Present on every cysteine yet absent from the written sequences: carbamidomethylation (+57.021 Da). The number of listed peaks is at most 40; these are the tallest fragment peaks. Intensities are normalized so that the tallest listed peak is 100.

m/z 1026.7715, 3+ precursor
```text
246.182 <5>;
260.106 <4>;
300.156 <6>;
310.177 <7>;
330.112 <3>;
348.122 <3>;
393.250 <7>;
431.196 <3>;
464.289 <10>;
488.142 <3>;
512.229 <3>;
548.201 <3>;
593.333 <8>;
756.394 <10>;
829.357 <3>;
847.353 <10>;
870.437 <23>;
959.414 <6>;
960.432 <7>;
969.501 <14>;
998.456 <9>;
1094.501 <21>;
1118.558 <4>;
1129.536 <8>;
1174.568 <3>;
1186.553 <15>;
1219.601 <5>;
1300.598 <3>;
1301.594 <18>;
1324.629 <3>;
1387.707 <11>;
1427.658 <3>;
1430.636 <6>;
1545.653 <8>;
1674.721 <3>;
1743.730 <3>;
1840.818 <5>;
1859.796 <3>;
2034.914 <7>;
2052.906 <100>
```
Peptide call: MSEAEIDALMQGQEDEN(deam)GCVNYEAFVK (prob. 98%)
Elemental formula: C128H196N32O50S3
Matched intensity: 47%
Bond coverage: 18 of 26
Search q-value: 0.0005
From protein: Myosin, light chain 1, alkali; skeletal, fast (myl1, Q6P0G6)
Residues: 159-185
Protein's organism: Danio rerio
Order not fixed by the main ion series: M1-E3, A4-E5, I6-A8, M10-Q11, G12-Q13, V26-K27
Ions assigned:
| m/z | ion |
|---|---|
| 246.182 | y2 |
| 393.250 | y3 |
| 464.289 | y4 |
| 593.333 | y5 |
| 756.394 | y6 |
| 870.437 | y7 |
| 969.501 | y8 |
| 1129.536 | y9 |
| 1186.553 | y10 |
| 1301.594 | y11 |
| 1430.636 | y12 |
| 1545.653 | y13 |
| 1674.721 | y14 |
| 1859.796 | y16 |
| 348.122 | b3 |
| 548.201 | b5 |
| 847.353 | b8 |
| 960.432 | b9 |
| 330.112 | b3-H2O |
| 260.106 | internal MQ |
| 300.156 | internal IDA |
| 431.196 | internal DALM |

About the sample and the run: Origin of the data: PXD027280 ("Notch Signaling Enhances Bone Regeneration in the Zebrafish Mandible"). The sample derives from Danio rerio. The protein sample was treated with trypsin for digestion. Tandem mass spectra were obtained on Q Exactive HF. Peaks come from MaxQuant's processed lists, in which most multiply charged fragments are given as 1+.